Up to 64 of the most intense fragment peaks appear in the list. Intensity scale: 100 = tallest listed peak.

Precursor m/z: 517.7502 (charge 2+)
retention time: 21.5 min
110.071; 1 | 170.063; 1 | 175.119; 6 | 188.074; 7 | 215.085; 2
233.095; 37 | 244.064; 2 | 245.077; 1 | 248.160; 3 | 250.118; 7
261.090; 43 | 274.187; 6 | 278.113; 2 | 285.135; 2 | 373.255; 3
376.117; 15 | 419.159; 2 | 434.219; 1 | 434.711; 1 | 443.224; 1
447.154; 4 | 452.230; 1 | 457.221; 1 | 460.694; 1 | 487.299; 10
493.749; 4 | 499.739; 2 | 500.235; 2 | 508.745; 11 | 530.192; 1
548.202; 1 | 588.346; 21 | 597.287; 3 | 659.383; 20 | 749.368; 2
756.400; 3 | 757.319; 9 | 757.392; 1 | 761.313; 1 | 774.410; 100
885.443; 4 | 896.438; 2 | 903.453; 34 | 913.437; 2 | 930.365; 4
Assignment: MEDATNVVR 99%
Modified residues: none
Calculated mass: 1033.4862 Da
Cleavages seen: 8 of 8
Observed mass: 1033.486 Da
Order not fixed by the main ion series: none
Annotated peaks: 774.410 y7; 261.090 b2; 233.095 a2; 903.453 y8; 588.346 y5; 659.383 y6; 376.117 b3; 508.745 precursor-H2O²⁺; 487.299 y4; 274.187 y2; 175.119 y1; 447.154 b4; 885.443 y8-H2O; 373.255 y3; 756.400 y7-H2O; 419.159 a4; 245.077 internal ED; 452.230 y8²⁺; 761.313 b7; 443.224 y8-H2O²⁺; 530.192 b5-H2O; 548.202 b5

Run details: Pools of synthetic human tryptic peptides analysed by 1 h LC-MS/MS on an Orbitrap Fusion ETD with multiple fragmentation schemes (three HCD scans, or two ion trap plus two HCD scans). Sample conditions: run type: standard. Fragmentation used: HCD. No biological sample was used; the peptides were synthesised.